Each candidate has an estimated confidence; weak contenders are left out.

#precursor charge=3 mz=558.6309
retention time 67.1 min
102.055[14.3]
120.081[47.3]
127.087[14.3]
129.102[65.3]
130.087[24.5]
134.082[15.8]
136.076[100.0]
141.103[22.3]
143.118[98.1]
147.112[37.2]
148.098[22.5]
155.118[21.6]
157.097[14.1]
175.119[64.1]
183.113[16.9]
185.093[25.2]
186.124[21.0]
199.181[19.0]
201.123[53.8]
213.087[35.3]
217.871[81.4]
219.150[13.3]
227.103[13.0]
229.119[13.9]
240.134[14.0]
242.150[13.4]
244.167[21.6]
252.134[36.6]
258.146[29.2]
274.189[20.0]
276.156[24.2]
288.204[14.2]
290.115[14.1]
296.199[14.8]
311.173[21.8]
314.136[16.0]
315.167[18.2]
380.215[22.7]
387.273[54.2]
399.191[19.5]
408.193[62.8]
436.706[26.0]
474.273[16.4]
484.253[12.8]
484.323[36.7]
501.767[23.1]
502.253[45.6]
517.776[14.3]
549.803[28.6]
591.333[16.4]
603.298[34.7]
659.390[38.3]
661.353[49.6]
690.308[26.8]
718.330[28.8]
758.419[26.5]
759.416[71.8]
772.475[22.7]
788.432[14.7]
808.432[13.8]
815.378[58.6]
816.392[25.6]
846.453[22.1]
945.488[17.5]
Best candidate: (+57.02)-KIFVGGLSPDTPEEK
Confidence: low
Not ruled out: K(+57.02)IFVGGLSPDTPEEK [very low]
Measured neutral mass: 1672.871 Da
Identified fragments (first sequence): 147.112 (y1), 276.156 (y2), 502.253 (y4), 603.298 (y5), 718.330 (y6), 815.378 (y7), 408.193 (y7^2), 186.124 (b1), 659.390 (b6), 772.475 (b7), 129.102 (y1-H2O), 130.087 (y1-NH3), 258.146 (y2-H2O), 399.191 (y7-H2O^2), 141.103 (b2-H2O^2), 314.136 (internal PDT), 315.167 (internal GGLS), 102.055 (imm(E)), 120.081 (imm(F))

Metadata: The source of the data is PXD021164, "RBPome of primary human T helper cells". Organism(s): Homo sapiens. Experimental condition: material: CD4+ T helper cells (TH0 culture); treatment: UV crosslinking; extract: oligo-dT RNA interactome capture eluate, RNase treated. Proteolysis was carried out with trypsin. The mass spectrometer used was Q Exactive HF, with HCD as the fragmentation method.